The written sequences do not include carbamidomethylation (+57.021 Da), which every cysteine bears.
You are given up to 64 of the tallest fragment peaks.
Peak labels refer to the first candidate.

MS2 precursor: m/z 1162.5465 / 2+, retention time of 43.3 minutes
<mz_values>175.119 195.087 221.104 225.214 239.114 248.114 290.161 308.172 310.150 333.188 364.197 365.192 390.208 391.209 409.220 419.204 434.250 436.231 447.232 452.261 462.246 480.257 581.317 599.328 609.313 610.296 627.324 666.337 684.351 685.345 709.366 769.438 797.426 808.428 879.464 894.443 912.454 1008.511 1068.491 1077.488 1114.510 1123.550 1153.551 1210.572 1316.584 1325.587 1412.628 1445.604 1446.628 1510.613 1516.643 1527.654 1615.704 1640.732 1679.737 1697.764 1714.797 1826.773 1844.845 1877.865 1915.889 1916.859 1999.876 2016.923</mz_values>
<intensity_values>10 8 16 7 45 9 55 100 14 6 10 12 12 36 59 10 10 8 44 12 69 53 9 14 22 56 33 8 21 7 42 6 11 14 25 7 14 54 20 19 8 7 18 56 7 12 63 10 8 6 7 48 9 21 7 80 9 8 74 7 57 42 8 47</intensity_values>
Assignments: y1 +R = 175.12, y3 +TG = 333.19, y4 +G = 390.21, y5 +G = 447.23, y6 +Y = 610.30, y7 +V = 709.37, y8 +V = 808.43, y9 +A = 879.46, y10 +E = 1008.51, y11 +D = 1123.55, y12 +S = 1210.57, y13 +D = 1325.59, y14 +S = 1412.63, y15 +D = 1527.65, y16 +L = 1640.73, y17 +G = 1697.76, y18 +F = 1844.85, y19 +A = 1915.89, y20 +T = 2016.92, y21^2 +H = 1077.49, b3 +AVH = 308.17, b4 +T = 409.22, b5 +A = 480.26, b6 +F = 627.32, b7 +G = 684.35, b8 +L = 797.43, b9 +D = 912.45, b11 +SD = 1114.51, b13 +SD = 1316.58, b14 +E = 1445.60, b15 +A = 1516.64, b16 +V = 1615.70, b17 +V = 1714.80, b18 +Y = 1877.87, y15-17 = 1510.61, y17-18 = 1679.74, y20-17 = 1999.88, y21-18^2 = 1068.49, b3-18 = 290.16, b4-18 = 391.21, b5-18 = 462.25, b6-18 = 609.31, b7-18 = 666.34, b9-18 = 894.44, b19-18 = 1916.86, a5 = 452.26, a6 = 599.33, a8 = 769.44, prec-18^2 = 1153.55, internal HT-18 = 221.10, internal HT = 239.11, internal HTA = 310.15
Shortlist:
* AVHTAFGLDSDSDEAVVYGGTGR | confident, 99%
Modifications: none | Theoretical neutral mass: 2323.0717 Da | Error: +2.9 ppm | Explained intensity: 93% | Stretches of unproven order: A1-V2, T21-G22

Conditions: Sample source (organism): Streptomyces peucetius subsp. caesius. Protease: trypsin. Tandem mass spectra were obtained on Q Exactive HF by means of HCD fragmentation.